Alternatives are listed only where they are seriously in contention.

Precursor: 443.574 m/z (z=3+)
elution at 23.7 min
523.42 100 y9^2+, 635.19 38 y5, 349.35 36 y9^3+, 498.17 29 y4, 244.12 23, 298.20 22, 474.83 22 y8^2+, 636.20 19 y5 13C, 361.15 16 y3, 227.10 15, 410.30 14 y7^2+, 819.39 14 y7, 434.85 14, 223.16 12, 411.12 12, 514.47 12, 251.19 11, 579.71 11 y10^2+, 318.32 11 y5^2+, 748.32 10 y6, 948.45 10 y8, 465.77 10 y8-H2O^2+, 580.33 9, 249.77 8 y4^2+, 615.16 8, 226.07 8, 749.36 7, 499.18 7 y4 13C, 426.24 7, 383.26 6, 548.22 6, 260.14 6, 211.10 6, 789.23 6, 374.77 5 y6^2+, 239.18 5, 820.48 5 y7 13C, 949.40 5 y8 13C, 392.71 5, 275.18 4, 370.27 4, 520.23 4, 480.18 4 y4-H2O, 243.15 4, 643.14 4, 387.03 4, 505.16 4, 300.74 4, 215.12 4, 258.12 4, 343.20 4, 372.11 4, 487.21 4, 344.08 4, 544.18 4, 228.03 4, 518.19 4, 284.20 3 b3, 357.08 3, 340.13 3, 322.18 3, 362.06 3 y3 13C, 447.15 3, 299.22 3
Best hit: AVLPEALHHGER
Match confidence: 0.99
Alternatives: none
Formula: C58H93N19O17; Calculated mass: 1327.6997 Da; Matched intensity: 57%; Bond coverage: 8 of 11; Protein: Putative esterase YitV (yitV, P70948); Residues: 57-68; Organism: Bacillus subtilis; Precursor neutral mass: 1327.700 Da; Stretches of unproven order: A1-V2, G10-R12

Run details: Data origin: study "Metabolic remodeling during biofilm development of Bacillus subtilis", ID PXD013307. The sample was prepared from Bacillus subtilis subsp. subtilis NCIB 3610 = ATCC 6051 = DSM 10. Conditions of this sample: strain: NCIB 3610; material: pellicle biofilm cells; time: 32 h. Protein cleavage by trypsin. Dissociation method: HCD. MS2 resolution: low (0.5 m/z tolerance).